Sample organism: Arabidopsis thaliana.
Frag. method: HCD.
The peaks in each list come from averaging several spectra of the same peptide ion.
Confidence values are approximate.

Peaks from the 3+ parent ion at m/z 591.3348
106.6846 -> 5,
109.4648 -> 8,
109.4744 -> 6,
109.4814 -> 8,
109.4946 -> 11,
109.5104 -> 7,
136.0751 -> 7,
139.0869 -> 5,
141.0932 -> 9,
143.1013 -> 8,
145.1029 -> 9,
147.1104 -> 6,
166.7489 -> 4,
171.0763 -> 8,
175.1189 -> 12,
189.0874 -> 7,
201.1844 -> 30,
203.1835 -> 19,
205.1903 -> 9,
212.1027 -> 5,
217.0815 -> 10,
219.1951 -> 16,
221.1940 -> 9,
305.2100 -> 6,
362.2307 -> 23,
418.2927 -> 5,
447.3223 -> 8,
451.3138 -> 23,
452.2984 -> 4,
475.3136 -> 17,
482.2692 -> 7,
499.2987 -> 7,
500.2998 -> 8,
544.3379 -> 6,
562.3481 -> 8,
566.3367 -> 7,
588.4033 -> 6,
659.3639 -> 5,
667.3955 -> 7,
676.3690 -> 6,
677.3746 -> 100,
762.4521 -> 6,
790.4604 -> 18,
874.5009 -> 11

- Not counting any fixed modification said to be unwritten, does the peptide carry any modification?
  Yes. The peptide carries the following: an iTRAQ 8-plex tag on the N-terminus and an iTRAQ 8-plex tag on K11.

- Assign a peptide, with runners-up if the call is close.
  [iTRAQ8plex]-GLSDLVTDTDK[iTRAQ8plex]
P(correct): 99%
Lower-ranked matches: none in contention

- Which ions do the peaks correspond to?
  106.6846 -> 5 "none",
109.4648 -> 8 "none",
109.4744 -> 6 "none",
109.4814 -> 8 "none",
109.4946 -> 11 "none",
109.5104 -> 7 "none",
136.0751 -> 7 "none",
139.0869 -> 5 "none",
141.0932 -> 9 "none",
143.1013 -> 8 "none",
145.1029 -> 9 "none",
147.1104 -> 6 "none",
166.7489 -> 4 "none",
171.0763 -> 8 "none",
175.1189 -> 12 "none",
189.0874 -> 7 "internal TD-CO",
201.1844 -> 30 "none",
203.1835 -> 19 "none",
205.1903 -> 9 "none",
212.1027 -> 5 "none",
217.0815 -> 10 "internal TD",
219.1951 -> 16 "none",
221.1940 -> 9 "none",
305.2100 -> 6 "whole tag",
362.2307 -> 23 "b1",
418.2927 -> 5 "none",
447.3223 -> 8 "a2",
451.3138 -> 23 "y1",
452.2984 -> 4 "none",
475.3136 -> 17 "b2",
482.2692 -> 7 "none",
499.2987 -> 7 "none",
500.2998 -> 8 "none",
544.3379 -> 6 "b3-H2O",
562.3481 -> 8 "b3",
566.3367 -> 7 "y2",
588.4033 -> 6 "none",
659.3639 -> 5 "b4-H2O",
667.3955 -> 7 "y3",
676.3690 -> 6 "none",
677.3746 -> 100 "b4",
762.4521 -> 6 "a5",
790.4604 -> 18 "b5",
874.5009 -> 11 "none"

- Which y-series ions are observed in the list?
  y1, y2 and y3.

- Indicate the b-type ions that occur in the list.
  b1, b2, b3, b4 and b5.

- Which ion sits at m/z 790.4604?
  The ion at m/z 790.4604 is b5, corresponding to the first 5 residues (GLSDL), charge 1+.